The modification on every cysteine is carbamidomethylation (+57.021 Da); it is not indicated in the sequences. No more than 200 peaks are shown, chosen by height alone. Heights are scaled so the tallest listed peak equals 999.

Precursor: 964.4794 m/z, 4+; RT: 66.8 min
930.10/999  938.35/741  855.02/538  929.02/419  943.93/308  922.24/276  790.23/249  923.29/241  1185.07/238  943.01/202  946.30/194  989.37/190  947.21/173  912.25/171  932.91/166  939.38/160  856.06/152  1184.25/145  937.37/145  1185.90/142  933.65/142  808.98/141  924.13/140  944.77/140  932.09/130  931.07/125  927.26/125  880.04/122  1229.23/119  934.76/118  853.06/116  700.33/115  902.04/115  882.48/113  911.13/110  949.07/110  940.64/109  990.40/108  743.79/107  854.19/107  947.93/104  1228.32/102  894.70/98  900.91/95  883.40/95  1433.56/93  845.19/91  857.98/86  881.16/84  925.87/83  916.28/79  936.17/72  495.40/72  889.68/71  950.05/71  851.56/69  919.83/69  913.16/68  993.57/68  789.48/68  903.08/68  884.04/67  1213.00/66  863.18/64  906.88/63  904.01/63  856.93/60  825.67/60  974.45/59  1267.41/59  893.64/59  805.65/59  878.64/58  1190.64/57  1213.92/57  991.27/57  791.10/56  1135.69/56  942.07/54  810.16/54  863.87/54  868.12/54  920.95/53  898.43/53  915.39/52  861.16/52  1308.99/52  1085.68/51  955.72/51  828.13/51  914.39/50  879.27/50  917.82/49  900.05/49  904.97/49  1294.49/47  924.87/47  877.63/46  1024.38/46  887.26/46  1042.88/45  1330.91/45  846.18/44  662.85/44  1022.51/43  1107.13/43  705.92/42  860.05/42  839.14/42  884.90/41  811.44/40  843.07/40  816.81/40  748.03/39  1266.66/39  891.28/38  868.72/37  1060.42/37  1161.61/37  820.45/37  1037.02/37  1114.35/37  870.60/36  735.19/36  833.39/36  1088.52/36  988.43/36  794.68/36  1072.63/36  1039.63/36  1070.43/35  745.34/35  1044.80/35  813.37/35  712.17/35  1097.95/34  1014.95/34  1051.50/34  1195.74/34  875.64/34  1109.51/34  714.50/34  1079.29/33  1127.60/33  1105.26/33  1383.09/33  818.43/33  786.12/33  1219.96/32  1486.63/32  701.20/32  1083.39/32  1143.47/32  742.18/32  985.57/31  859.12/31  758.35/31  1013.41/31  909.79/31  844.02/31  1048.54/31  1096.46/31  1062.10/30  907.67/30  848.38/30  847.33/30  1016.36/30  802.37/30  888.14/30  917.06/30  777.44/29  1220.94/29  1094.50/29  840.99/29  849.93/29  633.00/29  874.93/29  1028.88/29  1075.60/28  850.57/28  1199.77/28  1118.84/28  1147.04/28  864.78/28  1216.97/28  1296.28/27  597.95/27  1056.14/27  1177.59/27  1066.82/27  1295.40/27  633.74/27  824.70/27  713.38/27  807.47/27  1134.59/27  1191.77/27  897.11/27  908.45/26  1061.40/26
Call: unknown

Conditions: Proteolytic enzyme: trypsin. MS2 fragmentation method: CID. Fragment tolerance: 0.5 m/z.